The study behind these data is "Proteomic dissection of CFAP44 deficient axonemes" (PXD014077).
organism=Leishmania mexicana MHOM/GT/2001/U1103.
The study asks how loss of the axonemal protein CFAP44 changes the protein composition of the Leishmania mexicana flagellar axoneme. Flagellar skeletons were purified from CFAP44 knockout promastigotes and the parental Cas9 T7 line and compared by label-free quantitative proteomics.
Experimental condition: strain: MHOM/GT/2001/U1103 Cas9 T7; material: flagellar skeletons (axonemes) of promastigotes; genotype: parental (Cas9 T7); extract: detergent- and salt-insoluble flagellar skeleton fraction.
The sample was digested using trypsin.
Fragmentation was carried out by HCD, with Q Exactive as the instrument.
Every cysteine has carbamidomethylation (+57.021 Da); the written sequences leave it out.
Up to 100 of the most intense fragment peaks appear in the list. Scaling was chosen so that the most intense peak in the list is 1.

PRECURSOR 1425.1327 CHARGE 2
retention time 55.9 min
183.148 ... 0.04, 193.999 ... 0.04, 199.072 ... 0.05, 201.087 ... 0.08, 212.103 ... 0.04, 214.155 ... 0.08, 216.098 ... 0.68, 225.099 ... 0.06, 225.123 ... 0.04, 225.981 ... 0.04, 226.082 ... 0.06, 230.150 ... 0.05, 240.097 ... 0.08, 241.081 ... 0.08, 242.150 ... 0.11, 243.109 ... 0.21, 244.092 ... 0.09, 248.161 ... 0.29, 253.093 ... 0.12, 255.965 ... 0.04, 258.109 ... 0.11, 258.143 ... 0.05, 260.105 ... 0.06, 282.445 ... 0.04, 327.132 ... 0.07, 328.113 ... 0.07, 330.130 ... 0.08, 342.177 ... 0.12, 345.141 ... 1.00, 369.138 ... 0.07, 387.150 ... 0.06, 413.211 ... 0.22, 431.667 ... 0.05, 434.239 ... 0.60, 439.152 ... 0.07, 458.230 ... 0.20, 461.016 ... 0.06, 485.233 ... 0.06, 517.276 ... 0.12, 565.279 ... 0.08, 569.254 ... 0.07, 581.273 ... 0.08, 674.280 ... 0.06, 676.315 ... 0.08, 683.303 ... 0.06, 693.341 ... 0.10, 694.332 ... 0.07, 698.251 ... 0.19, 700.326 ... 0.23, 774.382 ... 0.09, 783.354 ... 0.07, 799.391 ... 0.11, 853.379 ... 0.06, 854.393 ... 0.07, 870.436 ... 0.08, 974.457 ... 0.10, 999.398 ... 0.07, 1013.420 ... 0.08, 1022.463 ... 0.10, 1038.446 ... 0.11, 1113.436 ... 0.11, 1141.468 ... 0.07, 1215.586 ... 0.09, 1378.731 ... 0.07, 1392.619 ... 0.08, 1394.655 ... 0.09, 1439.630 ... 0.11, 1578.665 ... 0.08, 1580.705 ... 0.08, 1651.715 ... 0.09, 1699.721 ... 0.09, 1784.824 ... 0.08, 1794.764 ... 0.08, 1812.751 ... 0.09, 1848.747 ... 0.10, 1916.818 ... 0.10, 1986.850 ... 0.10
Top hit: TNEIQNVAM[+15.9949]HDGEMQIAEEQMWTK
Match probability: 80%
Could also be: TNEIQNVAMHDGEM[+15.9949]QIAEEQMWTK, 20%
The doubt is over which residue is modified.
Annotation (top candidate): 199.072 -> b2-NH3, 201.087 -> AE internal, 214.155 -> IQ-CO internal, 216.098 -> b2, 225.099 -> HD-CO internal, 226.082 -> NE-H2O internal, 230.150 -> y2-H2O, 240.097 -> EQ-H2O internal, 242.150 -> IQ internal, 243.109 -> QN internal, 244.092 -> NE internal, 248.161 -> y2, 253.093 -> HD internal, 258.109 -> EQ internal, 260.105 -> MQ internal, 327.132 -> b3-H2O, 328.113 -> b3-NH3, 330.130 -> AEE internal, 342.177 -> QNV internal, 345.141 -> b3, 369.138 -> EEQ-H2O internal, 387.150 -> EEQ internal, 434.239 -> y3, 458.230 -> b4, 485.233 -> NEIQ internal, 565.279 -> y4, 569.254 -> b5-NH3, 676.315 -> y5-NH3, 683.303 -> b6-NH3, 693.341 -> y5, 700.326 -> b6, 799.391 -> b7, 870.436 -> b8, 1022.463 -> y8, 1394.655 -> y11, 1580.705 -> y13